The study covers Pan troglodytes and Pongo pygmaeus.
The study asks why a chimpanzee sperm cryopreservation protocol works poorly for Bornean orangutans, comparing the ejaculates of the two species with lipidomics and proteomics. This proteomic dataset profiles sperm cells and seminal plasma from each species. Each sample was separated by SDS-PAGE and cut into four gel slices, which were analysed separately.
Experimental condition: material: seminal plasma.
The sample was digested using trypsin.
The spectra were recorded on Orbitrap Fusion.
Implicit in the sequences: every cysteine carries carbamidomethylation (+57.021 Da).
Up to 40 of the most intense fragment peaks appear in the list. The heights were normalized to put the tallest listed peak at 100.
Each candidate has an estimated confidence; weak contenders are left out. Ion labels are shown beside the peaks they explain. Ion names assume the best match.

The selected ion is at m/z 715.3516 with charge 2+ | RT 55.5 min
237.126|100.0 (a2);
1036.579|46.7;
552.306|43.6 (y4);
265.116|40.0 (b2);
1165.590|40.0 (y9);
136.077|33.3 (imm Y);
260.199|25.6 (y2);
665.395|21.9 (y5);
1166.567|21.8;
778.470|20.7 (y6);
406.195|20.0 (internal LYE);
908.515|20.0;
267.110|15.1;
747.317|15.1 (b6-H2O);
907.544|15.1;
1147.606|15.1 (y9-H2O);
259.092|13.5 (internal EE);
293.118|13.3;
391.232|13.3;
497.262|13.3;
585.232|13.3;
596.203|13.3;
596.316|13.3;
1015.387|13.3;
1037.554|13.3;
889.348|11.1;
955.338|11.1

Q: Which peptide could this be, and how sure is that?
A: {"TYEEELLYEIK": 0.99}

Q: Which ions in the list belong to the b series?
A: b2.

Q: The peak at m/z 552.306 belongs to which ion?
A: The signal at m/z 552.306 is annotated y4: the last 4 residues (YEIK), charge 1+.

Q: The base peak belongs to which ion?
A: That's a2 at m/z 237.126, in other words the first 2 residues (TY), charge 1+, minus CO.